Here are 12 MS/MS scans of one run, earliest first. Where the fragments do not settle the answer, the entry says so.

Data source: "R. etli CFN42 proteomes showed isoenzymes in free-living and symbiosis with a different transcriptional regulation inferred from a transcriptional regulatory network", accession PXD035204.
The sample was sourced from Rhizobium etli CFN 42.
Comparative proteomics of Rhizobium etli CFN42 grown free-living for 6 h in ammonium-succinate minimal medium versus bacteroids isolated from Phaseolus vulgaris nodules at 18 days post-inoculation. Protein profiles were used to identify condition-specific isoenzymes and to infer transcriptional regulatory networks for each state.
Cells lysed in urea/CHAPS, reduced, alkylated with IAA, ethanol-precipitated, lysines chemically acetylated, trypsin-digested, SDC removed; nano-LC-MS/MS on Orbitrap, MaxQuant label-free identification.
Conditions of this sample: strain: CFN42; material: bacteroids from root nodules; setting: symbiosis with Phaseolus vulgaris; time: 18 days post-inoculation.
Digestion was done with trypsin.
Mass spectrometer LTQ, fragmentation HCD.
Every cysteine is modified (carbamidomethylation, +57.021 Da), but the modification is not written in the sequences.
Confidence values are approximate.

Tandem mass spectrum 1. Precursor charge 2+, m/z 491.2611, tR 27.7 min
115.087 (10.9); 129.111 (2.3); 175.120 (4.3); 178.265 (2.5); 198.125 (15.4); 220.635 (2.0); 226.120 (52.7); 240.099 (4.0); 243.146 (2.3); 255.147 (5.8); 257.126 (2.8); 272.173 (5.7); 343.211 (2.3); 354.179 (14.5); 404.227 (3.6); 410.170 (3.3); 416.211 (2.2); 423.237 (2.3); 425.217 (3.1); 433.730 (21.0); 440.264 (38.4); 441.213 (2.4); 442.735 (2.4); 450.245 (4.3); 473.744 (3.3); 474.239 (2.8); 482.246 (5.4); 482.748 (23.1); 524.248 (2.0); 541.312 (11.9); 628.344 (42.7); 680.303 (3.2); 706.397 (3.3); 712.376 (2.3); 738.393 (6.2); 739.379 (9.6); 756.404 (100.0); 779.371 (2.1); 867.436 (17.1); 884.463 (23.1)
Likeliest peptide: PQQSTPAPR, confident
Calculated monoisotopic mass: 980.5039 Da; Precursor mass error: +3.8 ppm; Share of listed intensity explained: 87%; Residues whose order the peaks leave open: none
Assignments: y1 at 175.120, a2 at 198.125, y4^2 at 220.635, b2 at 226.120, y2-NH3 at 255.147, int. QQ at 257.126, y2 at 272.173, y3 at 343.211, b3 at 354.179, y4-NH3 at 423.237, y8-H2O^2 at 433.730, y4 at 440.264, b4 at 441.213, y8^2 at 442.735, p-NH3^2 at 482.748, b5-H2O at 524.248, y5 at 541.312, y6 at 628.344, y7-H2O at 738.393, y7-NH3 at 739.379, y7 at 756.404, y8-NH3 at 867.436, y8 at 884.463

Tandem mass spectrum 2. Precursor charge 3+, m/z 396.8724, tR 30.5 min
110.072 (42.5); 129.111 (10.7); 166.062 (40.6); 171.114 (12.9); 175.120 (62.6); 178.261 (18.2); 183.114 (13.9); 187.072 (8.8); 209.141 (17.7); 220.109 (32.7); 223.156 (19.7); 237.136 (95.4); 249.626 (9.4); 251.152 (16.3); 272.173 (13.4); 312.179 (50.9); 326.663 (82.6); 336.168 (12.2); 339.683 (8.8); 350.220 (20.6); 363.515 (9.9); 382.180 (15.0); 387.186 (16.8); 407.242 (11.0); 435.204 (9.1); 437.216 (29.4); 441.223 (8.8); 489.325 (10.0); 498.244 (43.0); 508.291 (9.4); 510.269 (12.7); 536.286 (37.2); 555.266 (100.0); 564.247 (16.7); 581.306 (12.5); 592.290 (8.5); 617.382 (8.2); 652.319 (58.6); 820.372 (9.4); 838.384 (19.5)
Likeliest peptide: VHIGEPGGEHR as its M+1 isotope, confident
Calculated monoisotopic mass: 1186.5843 Da; Share of listed intensity explained: 76%; Residues whose order the peaks leave open: none
Assignments: immonium H at 110.072, int. IG at 171.114, y1 at 175.120, int. GE at 187.072, a2 at 209.141, int. HI-CO at 223.156, b2 at 237.136, y4^2 at 249.626, int. HI at 251.152, y2 at 312.179, y6^2 at 326.663, b3 at 350.220, y10^3 at 363.515, y7-H2O^2 at 382.180, b4 at 407.242, int. HIGE at 437.216, y3 at 441.223, y4 at 498.244, a5 at 508.291, b5 at 536.286, y5 at 555.266, y6 at 652.319, y8-H2O at 820.372, y8 at 838.384

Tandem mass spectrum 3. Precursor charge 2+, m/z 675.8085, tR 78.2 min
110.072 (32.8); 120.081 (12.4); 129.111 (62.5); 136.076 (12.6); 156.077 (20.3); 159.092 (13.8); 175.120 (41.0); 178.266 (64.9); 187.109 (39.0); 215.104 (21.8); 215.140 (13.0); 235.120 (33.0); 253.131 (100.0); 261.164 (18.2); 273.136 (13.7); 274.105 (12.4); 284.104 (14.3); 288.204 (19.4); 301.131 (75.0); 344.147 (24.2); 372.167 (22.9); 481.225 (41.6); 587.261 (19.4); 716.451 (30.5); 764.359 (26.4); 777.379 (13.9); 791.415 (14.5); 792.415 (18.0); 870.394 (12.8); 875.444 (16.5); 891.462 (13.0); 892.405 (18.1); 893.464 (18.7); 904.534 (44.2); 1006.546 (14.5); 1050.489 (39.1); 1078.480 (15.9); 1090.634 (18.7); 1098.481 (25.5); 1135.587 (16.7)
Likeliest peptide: YHASQPWPMPH, confident
Calculated monoisotopic mass: 1349.5975 Da; Precursor mass error: +3.6 ppm; Share of listed intensity explained: 45%; Residues whose order the peaks leave open: Y1-H2, S4-Q5, P6-W7, P8-M9
Assignments: immonium H at 110.072, immonium Y at 136.076, y1 at 156.077, immonium W at 159.092, y2-H2O at 235.120, y2 at 253.131, a2 at 273.136, b2 at 301.131, b3 at 372.167, y4 at 481.225, b5 at 587.261, y6 at 764.359, b7 at 870.394, y9 at 1050.489, b9 at 1098.481

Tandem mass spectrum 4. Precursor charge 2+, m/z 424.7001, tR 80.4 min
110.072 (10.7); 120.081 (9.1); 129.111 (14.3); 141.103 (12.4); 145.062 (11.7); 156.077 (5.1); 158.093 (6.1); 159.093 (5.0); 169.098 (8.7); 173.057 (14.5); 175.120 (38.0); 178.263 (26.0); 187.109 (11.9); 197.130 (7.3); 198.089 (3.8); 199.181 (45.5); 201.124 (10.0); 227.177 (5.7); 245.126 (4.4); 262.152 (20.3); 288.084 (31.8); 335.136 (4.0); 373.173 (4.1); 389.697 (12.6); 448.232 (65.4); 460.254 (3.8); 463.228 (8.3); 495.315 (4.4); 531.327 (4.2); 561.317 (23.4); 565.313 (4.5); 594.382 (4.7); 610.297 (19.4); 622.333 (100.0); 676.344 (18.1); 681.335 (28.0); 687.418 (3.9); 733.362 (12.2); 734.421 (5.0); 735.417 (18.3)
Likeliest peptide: N(+0.98)GDIWSR, confident
Calculated monoisotopic mass: 847.3824 Da; Precursor mass error: +3.8 ppm; Share of listed intensity explained: 39%; Residues whose order the peaks leave open: none
Assignments: a2 at 145.062, y1-NH3 at 158.093, immonium W at 159.093, b2 at 173.057, y1 at 175.120, y2-NH3 at 245.126, y2 at 262.152, b3 at 288.084, y3 at 448.232, y4 at 561.317, y5 at 676.344, y6 at 733.362

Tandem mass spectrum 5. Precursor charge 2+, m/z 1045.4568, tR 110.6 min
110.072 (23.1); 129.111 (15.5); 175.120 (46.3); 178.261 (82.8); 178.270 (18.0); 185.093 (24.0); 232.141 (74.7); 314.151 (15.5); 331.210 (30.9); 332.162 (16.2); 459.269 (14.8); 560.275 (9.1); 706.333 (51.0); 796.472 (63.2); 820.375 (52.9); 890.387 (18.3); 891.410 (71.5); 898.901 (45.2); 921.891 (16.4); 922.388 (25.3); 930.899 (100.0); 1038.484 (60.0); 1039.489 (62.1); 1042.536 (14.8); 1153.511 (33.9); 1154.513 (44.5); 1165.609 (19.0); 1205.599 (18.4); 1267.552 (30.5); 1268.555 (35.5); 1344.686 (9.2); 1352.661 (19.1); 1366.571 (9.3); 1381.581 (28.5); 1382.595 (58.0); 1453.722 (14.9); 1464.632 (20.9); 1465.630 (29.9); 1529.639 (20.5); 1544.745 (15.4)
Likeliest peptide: LDPSFM(+15.99)NNDFANSCQVGR as its M+2 isotope, fairly confident
Calculated monoisotopic mass: 2086.8837 Da; Share of listed intensity explained: 56%; Residues whose order the peaks leave open: L1-F5, M6-N7, S13-C14
Assignments: y1 at 175.120, int. PS at 185.093, y2 at 232.141, int. PSF-H2O at 314.151, y3 at 331.210, int. PSF at 332.162, y4 at 459.269, b5 at 560.275, y6 at 706.333, y7 at 820.375, y8 at 891.410, y16-NH3^2 at 921.891, y16-NH3^2 iso1 at 922.388, y9 at 1038.484, y9 iso1 at 1039.489, y10 at 1153.511, y10 iso1 at 1154.513, y11 at 1267.552, y11 iso1 at 1268.555, y13-CH4SO at 1464.632, y13-CH4SO iso1 at 1465.630

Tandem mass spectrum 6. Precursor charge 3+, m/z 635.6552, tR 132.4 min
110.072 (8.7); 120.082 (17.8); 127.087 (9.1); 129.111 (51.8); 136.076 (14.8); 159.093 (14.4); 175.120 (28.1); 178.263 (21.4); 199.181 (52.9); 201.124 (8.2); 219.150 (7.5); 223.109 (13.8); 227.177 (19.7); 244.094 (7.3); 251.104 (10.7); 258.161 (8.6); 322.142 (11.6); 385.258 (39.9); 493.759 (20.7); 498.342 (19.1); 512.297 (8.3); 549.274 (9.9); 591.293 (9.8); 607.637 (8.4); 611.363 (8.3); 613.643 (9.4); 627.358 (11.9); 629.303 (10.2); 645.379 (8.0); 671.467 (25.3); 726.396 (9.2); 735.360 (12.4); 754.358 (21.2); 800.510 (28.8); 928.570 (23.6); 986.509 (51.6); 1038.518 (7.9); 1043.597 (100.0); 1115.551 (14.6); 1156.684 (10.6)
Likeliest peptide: NQRPELWNIYN(+0.98)GMIR, tentative
Assignments: immonium Y at 136.076, immonium W at 159.093, y1 at 175.120, y5 at 591.293, y6 at 754.358, b8 at 1038.518

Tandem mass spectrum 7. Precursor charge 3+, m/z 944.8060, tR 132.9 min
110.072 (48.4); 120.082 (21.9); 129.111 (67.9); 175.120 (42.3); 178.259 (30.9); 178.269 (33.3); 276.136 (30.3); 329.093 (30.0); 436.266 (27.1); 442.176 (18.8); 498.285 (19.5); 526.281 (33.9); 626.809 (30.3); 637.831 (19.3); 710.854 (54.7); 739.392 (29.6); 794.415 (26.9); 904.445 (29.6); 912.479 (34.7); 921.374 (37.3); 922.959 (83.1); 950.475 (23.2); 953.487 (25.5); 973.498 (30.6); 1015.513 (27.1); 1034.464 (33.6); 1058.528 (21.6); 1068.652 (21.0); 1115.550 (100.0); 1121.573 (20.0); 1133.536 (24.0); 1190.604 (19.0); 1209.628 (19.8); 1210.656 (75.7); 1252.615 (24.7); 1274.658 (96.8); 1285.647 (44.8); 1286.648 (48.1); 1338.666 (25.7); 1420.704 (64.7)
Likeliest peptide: GAFLHNVM(+15.99)PLISDPAHGTYYGLTGQR as its M+1 isotope, fairly confident
Calculated monoisotopic mass: 2830.3861 Da; Share of listed intensity explained: 39%; Residues whose order the peaks leave open: G1-F3, L4-H5, N6-V7, P9-D13, P14-A15, T18-Y19, Y20-Q25
Assignments: immonium H at 110.072, immonium F at 120.082, y1 at 175.120, b3 at 276.136, a5 at 498.285, b5 at 526.281, y11^2 at 626.809, y13^2 at 710.854, b7 at 739.392, y7 at 794.415, y18^2 at 973.498, y9 at 1058.528, y10 at 1115.550, y11 at 1252.615, y13 at 1420.704

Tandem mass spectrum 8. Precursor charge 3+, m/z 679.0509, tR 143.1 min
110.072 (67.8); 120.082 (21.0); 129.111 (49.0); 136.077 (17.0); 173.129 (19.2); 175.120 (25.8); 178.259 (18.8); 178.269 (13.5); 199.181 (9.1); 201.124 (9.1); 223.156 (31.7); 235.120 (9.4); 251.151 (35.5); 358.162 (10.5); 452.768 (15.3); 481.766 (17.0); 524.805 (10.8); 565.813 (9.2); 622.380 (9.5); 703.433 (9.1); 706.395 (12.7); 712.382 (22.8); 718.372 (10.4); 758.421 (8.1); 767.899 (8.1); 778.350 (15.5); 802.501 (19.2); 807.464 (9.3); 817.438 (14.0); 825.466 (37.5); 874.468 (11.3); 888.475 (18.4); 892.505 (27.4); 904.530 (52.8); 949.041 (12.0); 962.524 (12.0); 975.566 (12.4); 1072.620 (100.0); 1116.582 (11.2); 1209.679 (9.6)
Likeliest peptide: HLGFSVALHPAPSFAILTR as its M+1 isotope, confident
Calculated monoisotopic mass: 2033.1211 Da; Share of listed intensity explained: 62%; Residues whose order the peaks leave open: G3-A7, P12-T18
Assignments: immonium H at 110.072, immonium F at 120.082, y1 at 175.120, a2 at 223.156, int. HP at 235.120, b2 at 251.151, y8^2 at 452.768, b9^2 at 481.766, b11^2 at 565.813, b7 at 712.382, b8 at 825.466, y17^2 at 892.505, y8 at 904.530, y18^2 at 949.041, b9 at 962.524, y9 at 975.566, y10 at 1072.620, y11 at 1209.679

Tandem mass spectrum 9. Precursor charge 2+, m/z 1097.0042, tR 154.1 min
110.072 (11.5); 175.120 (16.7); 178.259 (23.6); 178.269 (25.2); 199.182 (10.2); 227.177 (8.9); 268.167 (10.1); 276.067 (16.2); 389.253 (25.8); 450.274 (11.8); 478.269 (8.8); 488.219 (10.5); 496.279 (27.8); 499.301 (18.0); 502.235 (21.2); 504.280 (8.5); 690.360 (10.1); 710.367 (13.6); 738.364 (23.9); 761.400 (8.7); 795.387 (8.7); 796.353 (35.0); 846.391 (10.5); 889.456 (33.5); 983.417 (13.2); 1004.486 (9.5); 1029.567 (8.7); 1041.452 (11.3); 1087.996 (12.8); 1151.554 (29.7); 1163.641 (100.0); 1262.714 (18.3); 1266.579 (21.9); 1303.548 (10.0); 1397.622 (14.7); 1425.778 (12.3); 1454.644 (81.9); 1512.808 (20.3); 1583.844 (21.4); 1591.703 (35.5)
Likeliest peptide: LLCDVHGMDFDQAWDITR as its M+1 isotope, confident
Calculated monoisotopic mass: 2190.9827 Da; Share of listed intensity explained: 61%; Residues whose order the peaks leave open: C3-D4, I16-T17
Assignments: immonium H at 110.072, y1 at 175.120, a2 at 199.182, b2 at 227.177, int. CD at 276.067, y3 at 389.253, int. LCDV at 488.219, b4 at 502.235, y4 at 504.280, y5 at 690.360, a6 at 710.367, b6 at 738.364, y6 at 761.400, b7 at 795.387, y13^2 at 796.353, y7 at 889.456, y16^2 at 983.417, y8 at 1004.486, b9 at 1041.452, p-NH3^2 at 1087.996, y9 at 1151.554, y10 at 1266.579, b11 at 1303.548, y11 at 1397.622, y12 at 1454.644, y13 at 1591.703

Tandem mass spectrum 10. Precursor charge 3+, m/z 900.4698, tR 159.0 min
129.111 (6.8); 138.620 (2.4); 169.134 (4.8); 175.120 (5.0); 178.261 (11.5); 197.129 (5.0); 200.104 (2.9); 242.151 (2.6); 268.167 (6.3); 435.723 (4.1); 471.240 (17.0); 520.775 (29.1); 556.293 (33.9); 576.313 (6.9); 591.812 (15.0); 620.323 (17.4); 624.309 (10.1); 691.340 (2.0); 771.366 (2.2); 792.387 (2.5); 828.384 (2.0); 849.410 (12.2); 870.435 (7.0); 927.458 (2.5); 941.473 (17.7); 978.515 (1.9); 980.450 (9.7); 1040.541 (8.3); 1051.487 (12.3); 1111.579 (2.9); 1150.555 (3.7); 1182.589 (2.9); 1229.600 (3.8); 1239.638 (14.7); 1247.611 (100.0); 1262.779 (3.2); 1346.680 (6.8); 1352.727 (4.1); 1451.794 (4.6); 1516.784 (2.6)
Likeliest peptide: IPGGSSSGAGVAVAAGLVPVAMGTDTGGSVR as its M+1 isotope, fairly confident or PIGGSSSGAGVAVAAGLVPVAMGTDTGGSVR as its M+1 isotope, doubtful
Calculated monoisotopic mass: 2697.3756 Da; Share of listed intensity explained: 64%; Residues whose order the peaks leave open: I1-G3, G4-G10, T26-V30
Assignments, assuming the first: int. VP-CO at 169.134, y1 at 175.120, int. VP at 197.129, int. AAG at 200.104, int. AVA at 242.151, b3 at 268.167, y6 at 576.313, y13^2 at 624.309, y7 at 691.340, b10 at 771.366, y8 at 792.387, y9 at 849.410, b11 at 870.435, b12 at 941.473, y10 at 980.450, b13 at 1040.541, y11 at 1051.487, b14 at 1111.579, y12 at 1150.555, y13-H2O at 1229.600, b16 at 1239.638, y13 at 1247.611, y14 at 1346.680, b17 at 1352.727, b18 at 1451.794, y16 at 1516.784

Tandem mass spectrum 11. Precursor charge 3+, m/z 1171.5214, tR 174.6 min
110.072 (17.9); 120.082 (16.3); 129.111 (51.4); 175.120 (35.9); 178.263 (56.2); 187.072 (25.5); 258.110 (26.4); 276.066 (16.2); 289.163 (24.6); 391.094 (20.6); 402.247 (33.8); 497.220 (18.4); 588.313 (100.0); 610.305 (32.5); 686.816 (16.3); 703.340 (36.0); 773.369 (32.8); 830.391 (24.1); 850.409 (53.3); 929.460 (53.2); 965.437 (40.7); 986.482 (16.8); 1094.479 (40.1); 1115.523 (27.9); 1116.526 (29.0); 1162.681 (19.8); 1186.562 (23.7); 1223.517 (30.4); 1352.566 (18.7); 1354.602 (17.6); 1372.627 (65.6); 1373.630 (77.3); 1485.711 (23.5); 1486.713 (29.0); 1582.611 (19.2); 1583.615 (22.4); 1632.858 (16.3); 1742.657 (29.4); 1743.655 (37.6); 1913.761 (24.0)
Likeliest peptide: EVMHLYGVGEAGEILGICDDEEEDFDGELNR as its M+2 isotope, confident
Calculated monoisotopic mass: 3509.5239 Da; Share of listed intensity explained: 86%; Residues whose order the peaks leave open: E1-H4, G12-E13, L15-I17, G27-E28
Assignments: immonium H at 110.072, immonium F at 120.082, y1 at 175.120, int. GE at 187.072, int. GEA at 258.110, int. CD at 276.066, y2 at 289.163, int. CDD at 391.094, y3 at 402.247, b4 at 497.220, y5 at 588.313, b5 at 610.305, b13^2 at 686.816, y6 at 703.340, b6 at 773.369, b7 at 830.391, y7 at 850.409, b8 at 929.460, y8 at 965.437, b9 at 986.482, y9 at 1094.479, b10 at 1115.523, b10 iso1 at 1116.526, b11 at 1186.562, y10 at 1223.517, y11 at 1352.566, b13 at 1372.627, b13 iso1 at 1373.630, b14 at 1485.711, b14 iso1 at 1486.713, y13 at 1582.611, y13 iso1 at 1583.615, y14 at 1742.657, y14 iso1 at 1743.655

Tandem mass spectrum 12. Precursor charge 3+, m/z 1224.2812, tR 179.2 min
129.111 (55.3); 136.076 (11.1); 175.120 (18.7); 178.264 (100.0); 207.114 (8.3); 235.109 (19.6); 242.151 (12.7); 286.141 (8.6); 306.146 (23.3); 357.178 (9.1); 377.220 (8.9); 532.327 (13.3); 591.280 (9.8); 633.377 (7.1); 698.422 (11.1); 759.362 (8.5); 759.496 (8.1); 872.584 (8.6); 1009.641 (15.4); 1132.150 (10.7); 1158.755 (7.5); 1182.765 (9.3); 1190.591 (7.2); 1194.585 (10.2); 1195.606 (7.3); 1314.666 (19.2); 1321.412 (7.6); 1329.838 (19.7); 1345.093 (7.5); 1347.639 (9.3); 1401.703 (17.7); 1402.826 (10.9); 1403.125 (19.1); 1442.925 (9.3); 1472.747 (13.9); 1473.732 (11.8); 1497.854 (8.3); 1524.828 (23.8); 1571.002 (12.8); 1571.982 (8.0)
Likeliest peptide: LQNFYSCVGLVIEECTGLLASPIMTIGHEGFGR as its M+2 isotope, doubtful or LQN(+0.98)FYSCVGLVIEECTGLLASPIMTIGHEGFGR as its M+1 isotope, doubtful
Assignments, assuming the first: immonium Y at 136.076, y1 at 175.120, b2 at 242.151, y7 at 759.362, y22^2 at 1194.585, y12 at 1314.666, y13 at 1401.703, y14 at 1472.747